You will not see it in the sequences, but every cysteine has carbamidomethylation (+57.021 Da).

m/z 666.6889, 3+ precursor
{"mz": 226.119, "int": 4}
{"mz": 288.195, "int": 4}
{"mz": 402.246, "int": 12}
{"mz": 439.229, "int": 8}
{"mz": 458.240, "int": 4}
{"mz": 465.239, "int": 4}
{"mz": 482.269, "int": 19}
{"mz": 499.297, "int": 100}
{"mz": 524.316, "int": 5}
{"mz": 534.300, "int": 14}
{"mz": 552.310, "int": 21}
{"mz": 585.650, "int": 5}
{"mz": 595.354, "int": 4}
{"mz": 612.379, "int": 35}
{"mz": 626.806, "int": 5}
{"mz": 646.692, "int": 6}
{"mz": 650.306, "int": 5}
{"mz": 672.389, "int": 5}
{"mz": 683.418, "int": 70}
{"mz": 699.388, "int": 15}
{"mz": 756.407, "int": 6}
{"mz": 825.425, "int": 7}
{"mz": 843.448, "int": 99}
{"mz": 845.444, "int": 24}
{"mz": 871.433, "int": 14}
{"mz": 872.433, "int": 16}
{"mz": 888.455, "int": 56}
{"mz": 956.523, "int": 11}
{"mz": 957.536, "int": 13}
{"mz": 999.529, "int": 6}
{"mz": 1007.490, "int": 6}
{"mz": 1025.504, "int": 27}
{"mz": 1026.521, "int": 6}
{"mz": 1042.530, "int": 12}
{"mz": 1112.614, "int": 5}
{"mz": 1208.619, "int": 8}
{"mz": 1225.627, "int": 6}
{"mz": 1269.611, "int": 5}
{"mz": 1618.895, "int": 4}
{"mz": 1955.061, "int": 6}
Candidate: SLHTLFGDK[+43.0058]LCAIPNLR
Confidence: 0.90
Calculated mass: 1997.0517 Da; Mass error: -3.4 ppm; Share of listed intensity explained: 72%; Bond coverage: 11 of 16; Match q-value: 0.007; Taxon: Mus musculus
Interpreted peaks: 402.246 is y(3); 439.229 is b(4); 458.240 is int LCAI; 482.269 is y(4)-17; 499.297 is y(4); 524.316 is a(5); 534.300 is b(5)-18; 552.310 is b(5); 595.354 is y(5)-17; 612.379 is y(5); 683.418 is y(6); 699.388 is b(6); 756.407 is b(7); 843.448 is y(7); 871.433 is b(8); 956.523 is y(8); 999.529 is p^2; 1025.504 is b(9)-17; 1042.530 is b(9); 1225.627 is y(10)-17

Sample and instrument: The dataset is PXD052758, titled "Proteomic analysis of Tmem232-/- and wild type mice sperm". The sample derives from Mus musculus. Experimental condition: material: sperm from caudal epididymis; time: 8 weeks old; multiplexed genotypes: Tmem232 knockout and wild type. The sample was digested using trypsin. MS instrument: timsTOF Pro. Processing: isotope clusters collapsed and converted to charge 1; other peaks left as measured.